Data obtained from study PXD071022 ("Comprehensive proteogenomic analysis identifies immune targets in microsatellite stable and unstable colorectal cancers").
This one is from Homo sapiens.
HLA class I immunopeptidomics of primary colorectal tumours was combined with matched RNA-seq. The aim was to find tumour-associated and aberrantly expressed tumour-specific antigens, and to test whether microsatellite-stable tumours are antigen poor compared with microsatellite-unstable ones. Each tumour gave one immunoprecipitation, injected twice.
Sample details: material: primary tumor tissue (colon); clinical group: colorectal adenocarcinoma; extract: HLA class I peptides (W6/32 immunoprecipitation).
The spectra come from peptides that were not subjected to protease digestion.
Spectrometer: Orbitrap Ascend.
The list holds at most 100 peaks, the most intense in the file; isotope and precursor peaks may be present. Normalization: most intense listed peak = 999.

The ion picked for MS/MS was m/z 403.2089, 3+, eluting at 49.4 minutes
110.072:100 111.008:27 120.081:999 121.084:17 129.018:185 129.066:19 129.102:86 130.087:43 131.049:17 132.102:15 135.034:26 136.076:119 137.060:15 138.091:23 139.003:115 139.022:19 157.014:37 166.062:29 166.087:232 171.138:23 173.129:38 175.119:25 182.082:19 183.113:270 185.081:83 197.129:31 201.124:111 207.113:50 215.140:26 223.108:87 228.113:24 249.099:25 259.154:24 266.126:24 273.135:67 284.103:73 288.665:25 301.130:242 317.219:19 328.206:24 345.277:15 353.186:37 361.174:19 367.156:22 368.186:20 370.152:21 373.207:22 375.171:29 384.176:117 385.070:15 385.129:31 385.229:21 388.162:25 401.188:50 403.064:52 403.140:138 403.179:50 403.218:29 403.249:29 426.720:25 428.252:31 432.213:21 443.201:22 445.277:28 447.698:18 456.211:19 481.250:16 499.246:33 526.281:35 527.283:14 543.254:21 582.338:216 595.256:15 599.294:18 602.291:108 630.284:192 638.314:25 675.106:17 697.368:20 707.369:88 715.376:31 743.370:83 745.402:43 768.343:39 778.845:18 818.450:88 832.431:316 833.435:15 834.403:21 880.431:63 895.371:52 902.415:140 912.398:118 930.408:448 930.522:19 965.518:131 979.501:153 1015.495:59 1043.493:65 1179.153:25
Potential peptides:
1. EVFSYHQGLK | 99%
Mods: none
Elemental formula: C56H82N14O16
Intensity explained: 46%
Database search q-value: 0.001
Source protein: Phenylalanine--tRNA ligase alpha subunit (FARSA, Q9Y285)
Residues whose order the peaks leave open: E1-V2, G8-K10
Peaks accounted for: 120.081: imm F, 930.408: b(8)-H2O, 832.431: y(7), 301.130: internal-YH, 582.338: y(5), 979.501: y(8), 136.076: imm Y, 201.124: a(2), 110.072: imm H, 129.102: y(1)-H2O, 273.135: internal-YH-CO, 1043.493: b(9)-H2O, 130.087: y(1)-NH3, 745.402: y(6), 428.252: y(4)-NH3, 445.277: y(4), 388.162: internal-SYH, 266.126: internal-HQ, 373.207: y(6)²⁺, 370.152: internal-SYH-H2O, 317.219: y(3), 121.084: imm F 13C, 481.250: y(8)-H2O²⁺, 833.435: y(7) 13C